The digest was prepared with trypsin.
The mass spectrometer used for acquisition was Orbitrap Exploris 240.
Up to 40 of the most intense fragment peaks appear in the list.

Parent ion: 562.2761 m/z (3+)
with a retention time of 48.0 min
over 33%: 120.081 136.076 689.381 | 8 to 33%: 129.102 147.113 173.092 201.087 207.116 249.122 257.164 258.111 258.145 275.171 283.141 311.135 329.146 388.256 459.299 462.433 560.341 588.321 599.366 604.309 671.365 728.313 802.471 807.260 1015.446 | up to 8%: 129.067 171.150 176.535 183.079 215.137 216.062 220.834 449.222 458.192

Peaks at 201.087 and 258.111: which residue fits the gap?
Subtraction gives 57.024, which matches the residue mass of glycine (G) (57.021).

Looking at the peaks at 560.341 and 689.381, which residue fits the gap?
The observed gap, 129.040, agrees with the residue mass of glutamate (E), 129.043.

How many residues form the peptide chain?
Peptide length = 15 residues.

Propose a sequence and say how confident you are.
EAGAEFDYLETALQK [99%]

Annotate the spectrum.
ion	m/z
imm F	120.08
internal-AG	129.07
y1-H2O	129.10
imm Y	136.08
y1	147.11
a2	173.09
b2-H2O	183.08
b2	201.09
y2-H2O	257.16
b3	258.11
y2-NH3	258.15
y2	275.17
b4-H2O	311.14
b4	329.15
y3	388.26
b5	458.19
y4	459.30
y5	560.34
y6-H2O	671.37
y6	689.38
y7	802.47

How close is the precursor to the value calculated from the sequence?
The theoretical m/z is 562.2737, which gives an error of +4.3 ppm.